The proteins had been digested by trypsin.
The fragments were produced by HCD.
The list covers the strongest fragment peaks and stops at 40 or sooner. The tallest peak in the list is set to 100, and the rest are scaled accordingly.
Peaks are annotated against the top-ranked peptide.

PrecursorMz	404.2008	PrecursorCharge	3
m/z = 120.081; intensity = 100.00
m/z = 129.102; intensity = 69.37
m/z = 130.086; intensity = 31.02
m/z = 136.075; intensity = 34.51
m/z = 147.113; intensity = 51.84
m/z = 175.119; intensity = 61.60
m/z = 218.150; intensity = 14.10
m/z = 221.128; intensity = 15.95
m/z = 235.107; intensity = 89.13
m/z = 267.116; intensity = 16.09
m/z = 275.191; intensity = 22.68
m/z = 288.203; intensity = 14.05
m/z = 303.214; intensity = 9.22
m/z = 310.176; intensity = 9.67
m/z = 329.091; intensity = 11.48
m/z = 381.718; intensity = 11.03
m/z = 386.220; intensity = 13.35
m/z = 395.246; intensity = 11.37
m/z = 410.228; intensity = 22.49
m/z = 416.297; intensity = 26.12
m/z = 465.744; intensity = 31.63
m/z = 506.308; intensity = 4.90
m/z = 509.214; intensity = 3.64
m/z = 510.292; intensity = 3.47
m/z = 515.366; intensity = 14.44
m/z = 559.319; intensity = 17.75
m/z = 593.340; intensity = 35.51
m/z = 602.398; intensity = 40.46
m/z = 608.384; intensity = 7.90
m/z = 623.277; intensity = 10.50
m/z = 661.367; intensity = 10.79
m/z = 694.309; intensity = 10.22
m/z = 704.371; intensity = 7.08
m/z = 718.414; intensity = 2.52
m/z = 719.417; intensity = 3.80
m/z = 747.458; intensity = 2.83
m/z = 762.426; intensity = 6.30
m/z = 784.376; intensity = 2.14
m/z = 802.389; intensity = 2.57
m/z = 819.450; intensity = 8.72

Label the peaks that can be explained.
147.113 is y1; 303.214 is y2; 416.297 is y3; 515.366 is y4; 602.398 is y5; 762.426 is y6; 381.718 is y6^2; 819.450 is y7; 410.228 is y7^2; 129.102 is y1-18; 130.086 is y1-17; 465.744 is y8-18^2; 235.107 is a2; 120.081 is immonium F

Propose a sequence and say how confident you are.
DFEGC[Carbamidomethyl]SVLRK (99%)

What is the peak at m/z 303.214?
m/z 303.214 is labelled y2, which refers to the last 2 residues (RK), charge 1+.

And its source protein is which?
Tyrosine-protein phosphatase non-receptor type 23 (PTPN23, Q9H3S7), residues 61 to 70.

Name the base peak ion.
Identity of m/z 120.081: immonium F - the immonium ion of phenylalanine.

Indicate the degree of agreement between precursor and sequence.
The calculated m/z is 404.2010, so the error is -0.5 ppm.